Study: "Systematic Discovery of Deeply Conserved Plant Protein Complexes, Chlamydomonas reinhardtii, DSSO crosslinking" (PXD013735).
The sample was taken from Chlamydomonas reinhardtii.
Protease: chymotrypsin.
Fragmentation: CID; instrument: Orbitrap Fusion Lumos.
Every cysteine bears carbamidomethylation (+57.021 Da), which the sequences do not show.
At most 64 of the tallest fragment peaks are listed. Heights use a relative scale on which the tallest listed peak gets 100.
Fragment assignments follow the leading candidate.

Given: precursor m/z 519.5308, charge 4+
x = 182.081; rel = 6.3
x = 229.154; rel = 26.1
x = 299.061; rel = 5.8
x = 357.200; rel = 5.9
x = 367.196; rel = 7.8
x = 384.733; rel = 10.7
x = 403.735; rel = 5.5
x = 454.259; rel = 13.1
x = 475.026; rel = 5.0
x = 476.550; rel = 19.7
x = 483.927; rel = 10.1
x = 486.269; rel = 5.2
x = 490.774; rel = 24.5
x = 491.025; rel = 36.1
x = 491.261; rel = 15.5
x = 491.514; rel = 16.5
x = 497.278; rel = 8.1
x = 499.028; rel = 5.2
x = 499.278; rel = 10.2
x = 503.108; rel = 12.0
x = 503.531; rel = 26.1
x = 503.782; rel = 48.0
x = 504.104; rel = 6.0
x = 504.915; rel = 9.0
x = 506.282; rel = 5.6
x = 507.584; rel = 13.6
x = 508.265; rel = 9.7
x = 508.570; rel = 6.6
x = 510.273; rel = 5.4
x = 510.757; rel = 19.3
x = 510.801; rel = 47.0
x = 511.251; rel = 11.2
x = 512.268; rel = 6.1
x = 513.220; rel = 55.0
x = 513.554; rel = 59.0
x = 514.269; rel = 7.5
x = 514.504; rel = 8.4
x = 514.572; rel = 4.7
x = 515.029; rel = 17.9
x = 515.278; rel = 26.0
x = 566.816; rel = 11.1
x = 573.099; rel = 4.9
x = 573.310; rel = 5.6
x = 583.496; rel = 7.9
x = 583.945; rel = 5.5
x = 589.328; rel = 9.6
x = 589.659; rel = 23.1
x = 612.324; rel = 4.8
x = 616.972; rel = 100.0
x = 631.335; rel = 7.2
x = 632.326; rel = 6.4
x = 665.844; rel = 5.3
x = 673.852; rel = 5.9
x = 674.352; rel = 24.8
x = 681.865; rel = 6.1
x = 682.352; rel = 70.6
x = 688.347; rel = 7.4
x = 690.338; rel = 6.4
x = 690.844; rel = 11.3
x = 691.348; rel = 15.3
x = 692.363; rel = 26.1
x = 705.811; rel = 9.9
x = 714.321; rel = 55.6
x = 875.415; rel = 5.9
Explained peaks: b6(2+) (357.200), y17(4+) (490.774), y17(4+) iso1 (491.025), precursor-64(4+) (503.531), precursor-64(4+) iso1 (503.782), y4 (506.282), precursor-18(4+) (515.029), precursor-17(4+) (515.278), y10(2+) (566.816), y11(2+) (631.335), y12(2+) (681.865)
Top hit: DARLKETEAQRTGIM[+15.9949]ARL
Confidence: 60%
Neutral mass: 2074.094 Da